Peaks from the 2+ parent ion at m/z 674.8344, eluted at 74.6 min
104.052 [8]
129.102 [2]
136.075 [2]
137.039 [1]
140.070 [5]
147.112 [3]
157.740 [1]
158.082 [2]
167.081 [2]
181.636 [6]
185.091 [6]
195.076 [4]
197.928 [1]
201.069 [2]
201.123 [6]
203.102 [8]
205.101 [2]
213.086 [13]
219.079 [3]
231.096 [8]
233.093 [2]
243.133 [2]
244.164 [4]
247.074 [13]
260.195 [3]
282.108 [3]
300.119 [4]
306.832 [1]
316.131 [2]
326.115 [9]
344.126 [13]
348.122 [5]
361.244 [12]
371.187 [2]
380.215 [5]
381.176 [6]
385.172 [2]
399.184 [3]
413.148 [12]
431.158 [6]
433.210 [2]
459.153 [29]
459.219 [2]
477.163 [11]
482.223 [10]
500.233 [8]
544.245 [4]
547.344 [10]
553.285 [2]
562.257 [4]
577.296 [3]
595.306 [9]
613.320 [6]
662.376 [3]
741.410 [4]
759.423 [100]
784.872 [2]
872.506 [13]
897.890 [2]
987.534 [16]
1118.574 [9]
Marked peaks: 147.112 (y(1) +K) | 260.195 (y(2) +I) | 361.244 (y(3) +T) | 547.344 (y(5) +SV) | 662.376 (y(6) +D) | 759.423 (y(7) +P) | 380.215 (y(7)^2+) | 872.506 (y(8) +I) | 987.534 (y(9) +D) | 1118.574 (y(10) +M) | 231.096 (b(2) +ET) | 477.163 (b(4) +MD) | 129.102 (y(1)-18) | 741.410 (y(7)-18) | 213.086 (b(2)-18) | 344.126 (b(3)-18) | 459.153 (b(4)-18) | 203.102 (a(2)) | 201.123 (internal VT) | 205.101 (internal TM-28) | 219.079 (internal MD-28) | 233.093 (internal TM) | 247.074 (internal MD) | 282.108 (internal PDS-18) | 300.119 (internal PDS) | 348.122 (internal TMD) | 399.184 (internal PDSV) | 500.233 (internal PDSVT) | 613.320 (internal PDSVTI) | 104.052 (imm M)
Proposed sequence: ETMDIPDSVTIK (0.99)
Elemental formula: C57H97N13O22S | Precursor error: -3.7 ppm | Intensity explained: 74% | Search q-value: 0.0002 | Neutral mass: 1347.654 Da

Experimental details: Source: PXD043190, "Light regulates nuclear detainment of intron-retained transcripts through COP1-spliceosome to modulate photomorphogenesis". This sample is of Arabidopsis thaliana origin. The protease used was trypsin. The fragmentation method was HCD, and the measurements were made on Orbitrap Fusion.